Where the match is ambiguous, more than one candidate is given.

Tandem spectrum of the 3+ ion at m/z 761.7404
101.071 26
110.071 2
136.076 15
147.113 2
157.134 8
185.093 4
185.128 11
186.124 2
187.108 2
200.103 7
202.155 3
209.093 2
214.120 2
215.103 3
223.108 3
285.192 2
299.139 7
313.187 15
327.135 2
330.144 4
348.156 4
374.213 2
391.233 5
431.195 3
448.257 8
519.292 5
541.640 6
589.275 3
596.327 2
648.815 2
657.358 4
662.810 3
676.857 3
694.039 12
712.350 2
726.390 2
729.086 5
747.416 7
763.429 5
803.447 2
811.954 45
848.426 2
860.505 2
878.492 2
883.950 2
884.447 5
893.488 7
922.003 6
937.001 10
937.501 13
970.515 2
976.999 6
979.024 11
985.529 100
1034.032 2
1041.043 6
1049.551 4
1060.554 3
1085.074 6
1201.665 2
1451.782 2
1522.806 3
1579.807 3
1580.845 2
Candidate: IAQPSYPPARPASTLNVAGPFK picked at isotope +1, probability 0.90
Monoisotopic mass: 2281.2219 Da
Share of listed intensity explained: 71%
Cleavages seen: 12 of 21
Organism: Homo sapiens
Order taken from the database: P8-R10, P11-V17, P20-F21
Ions assigned:
* 985.53 = y19^2
* 811.95 = y16^2
* 101.07 = imm(Q)
* 136.08 = imm(Y)
* 313.19 = b3
* 937.50 = b19-H2O^2
* 185.13 = b2
* 937.00 = y18^2
* 448.26 = y4
* 157.13 = a2
* 200.10 = AQ internal
* 893.49 = y17^2
* 1085.07 = y21^2
* 1041.04 = y20-NH3^2
* 763.43 = y15^2
* 519.29 = y5
* 391.23 = y3
* 657.36 = y19^3
* 330.14 = PSY-H2O internal
* 1049.55 = y20^2
* 185.09 = PS internal
* 348.16 = PSY internal
* 186.12 = NV-CO internal
* 147.11 = y1
* 1201.67 = y12
* 214.12 = NV internal
* 285.19 = a3
* 803.45 = y16-NH3^2

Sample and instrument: The sample originates from Homo sapiens. Proteolysis: trypsin. The spectra were recorded with HCD fragmentation.